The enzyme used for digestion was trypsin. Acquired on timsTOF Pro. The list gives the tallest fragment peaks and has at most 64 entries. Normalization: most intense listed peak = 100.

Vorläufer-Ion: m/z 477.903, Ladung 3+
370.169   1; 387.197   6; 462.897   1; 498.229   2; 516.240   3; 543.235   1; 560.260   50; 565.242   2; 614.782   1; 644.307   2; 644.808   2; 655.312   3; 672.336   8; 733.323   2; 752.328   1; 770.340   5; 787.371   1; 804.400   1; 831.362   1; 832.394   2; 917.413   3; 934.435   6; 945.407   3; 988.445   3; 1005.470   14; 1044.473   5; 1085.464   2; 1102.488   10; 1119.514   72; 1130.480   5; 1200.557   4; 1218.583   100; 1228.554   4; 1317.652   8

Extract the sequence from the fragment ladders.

Precursor m/z 477.903, charge 3+, neutral mass 1430.687 Da.

y series read C-terminus first; origin at water plus a proton (19.018):
y ion 387.197: +368.179 = an unread stretch
y ion 516.240: +129.043 = E
y ion 672.336: +156.096 = R
y ion 787.371: +115.035 = D
y ion 934.435: +147.064 = F
y ion 1005.470: +71.035 = A
y ion 1119.514: +114.044 = N
y ion 1218.583: +99.069 = V
y ion 1317.652: +99.069 = V
From the last y ion to the intact peptide (MH+): 114.04 = maybe N, or G + G

Putting the steps together: <gap 114.04>VVNAFDRE<gap 368.179>. This is not a full sequence.

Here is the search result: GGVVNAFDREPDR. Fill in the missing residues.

GG accounts for the 114.04 gap (calc. 114.043).
PDR accounts for the 368.179 gap (calc. 368.181).
Its calculated mass is 1430.690 Da, and the precursor gives 1430.687.

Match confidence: high
Fragment annotation: y10+ = 1218.583, y9+ = 1119.514, y9++ = 560.260, y8+ = 1005.470, y9-NH3+ = 1102.488, y11+ = 1317.652, y5+ = 672.336, y7+ = 934.435, y3+ = 387.197, y6-NH3+ = 770.340, y7-NH3+ = 917.413, y8-NH3+ = 988.445, y5-NH3+ = 655.312, y4+ = 516.240, y4-H2O+ = 498.229, y3-NH3+ = 370.169, y6+ = 787.371